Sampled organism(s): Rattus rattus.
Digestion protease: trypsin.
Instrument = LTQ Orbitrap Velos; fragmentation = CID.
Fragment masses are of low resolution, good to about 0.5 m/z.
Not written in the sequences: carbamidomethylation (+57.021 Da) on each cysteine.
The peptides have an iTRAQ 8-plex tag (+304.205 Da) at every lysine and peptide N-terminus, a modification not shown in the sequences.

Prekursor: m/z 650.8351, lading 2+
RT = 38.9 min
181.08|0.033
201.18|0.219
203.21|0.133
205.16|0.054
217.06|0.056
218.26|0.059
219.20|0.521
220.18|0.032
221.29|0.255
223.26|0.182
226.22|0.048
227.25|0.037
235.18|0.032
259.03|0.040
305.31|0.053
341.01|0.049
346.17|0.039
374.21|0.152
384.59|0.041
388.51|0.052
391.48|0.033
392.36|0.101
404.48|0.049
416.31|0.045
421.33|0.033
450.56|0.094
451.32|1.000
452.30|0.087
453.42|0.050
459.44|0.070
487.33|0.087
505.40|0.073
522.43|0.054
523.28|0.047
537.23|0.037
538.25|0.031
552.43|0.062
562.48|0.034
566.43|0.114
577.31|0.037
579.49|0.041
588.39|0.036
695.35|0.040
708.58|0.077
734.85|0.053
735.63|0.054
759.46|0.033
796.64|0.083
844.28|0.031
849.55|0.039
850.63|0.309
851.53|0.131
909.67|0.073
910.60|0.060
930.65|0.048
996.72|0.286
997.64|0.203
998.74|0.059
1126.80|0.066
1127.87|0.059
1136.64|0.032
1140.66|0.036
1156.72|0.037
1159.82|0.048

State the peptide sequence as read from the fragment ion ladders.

Precursor m/z 650.8351 at 2+ works out to 1299.656 Da neutral mass.

y ladder from the C-terminus, baseline water + proton = 19.018:
y? 451.32: +432.30 = perhaps K(+304.21)
y? 566.43: +115.11 = D
y? 695.35: +128.92 = E
y? 796.64: +101.29 = T
y? 909.67: +113.03 = L/I
From the end of the y ladder to the whole peptide (MH+): 390.99 = S with the terminal +304.21

b series, N-terminal end first, starting from the mass of a proton (1.007):
b1 392.36: +391.35 = S with the terminal +304.21
b2 505.40: +113.04 = L/I
b4 735.63: +230.23 = a gap that could be D + D, or E + T, or M + V
b5 850.63: +115.00 = D
b7 1126.80: +276.17 = a gap that could be E + F, or E + M(+15.99), or L/I + Y
The whole peptide (MH+ - H2O) lies 155.85 above the last b ion, matching R

So far the sequence reads SLTED[276.17 Da]R, with masses in place of the unread parts. I and L are not distinguished.

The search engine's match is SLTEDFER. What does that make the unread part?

276.17 = FE (calculated 276.111)
Calculated mass 1299.661 Da; observed 1299.656 Da.

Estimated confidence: 99%
Ions assigned: 392.36 b(1), 451.32 y(3), 452.30 y(3) isotope, 487.33 b(2)-H2O, 505.40 b(2), 566.43 y(4), 588.39 b(3)-H2O, 695.35 y(5), 735.63 b(4), 796.64 y(6), 850.63 b(5), 851.53 b(5) isotope, 909.67 y(7), 1126.80 b(7), 1127.87 b(7) isotope